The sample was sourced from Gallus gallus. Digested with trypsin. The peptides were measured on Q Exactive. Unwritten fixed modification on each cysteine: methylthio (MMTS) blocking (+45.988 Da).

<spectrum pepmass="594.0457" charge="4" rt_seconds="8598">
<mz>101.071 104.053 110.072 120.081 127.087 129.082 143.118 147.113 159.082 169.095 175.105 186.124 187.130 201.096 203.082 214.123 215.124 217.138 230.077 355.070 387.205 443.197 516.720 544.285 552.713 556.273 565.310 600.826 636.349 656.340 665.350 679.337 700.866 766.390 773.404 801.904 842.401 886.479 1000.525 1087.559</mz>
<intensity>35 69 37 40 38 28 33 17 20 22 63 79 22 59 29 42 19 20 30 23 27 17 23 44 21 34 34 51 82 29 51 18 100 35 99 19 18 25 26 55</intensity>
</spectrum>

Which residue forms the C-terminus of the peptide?
Residue: arginine (R).

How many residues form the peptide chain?
A total of 21 residues.

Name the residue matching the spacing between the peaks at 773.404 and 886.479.
The gap amounts to 113.075; the matching residue is leucine or isoleucine (L/I) at residue mass 113.084.

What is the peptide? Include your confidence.
#1 NVDNLSQAMAELSNLHAYNLR (confidence 99%)

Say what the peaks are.
101.07: Imm-Q
104.05: Imm-M
110.07: Imm-H
186.12: a2+
230.08: DN internal
387.21: y6++
544.29: y9++
556.27: b5+
565.31: y4+
600.83: y10++
636.35: y5+
656.34: y11-H2O++
665.35: y11++
700.87: y12++
766.39: y13++
773.40: y6+
801.90: y14++
842.40: b8+
886.48: y7+
1000.53: y8+
1087.56: y9+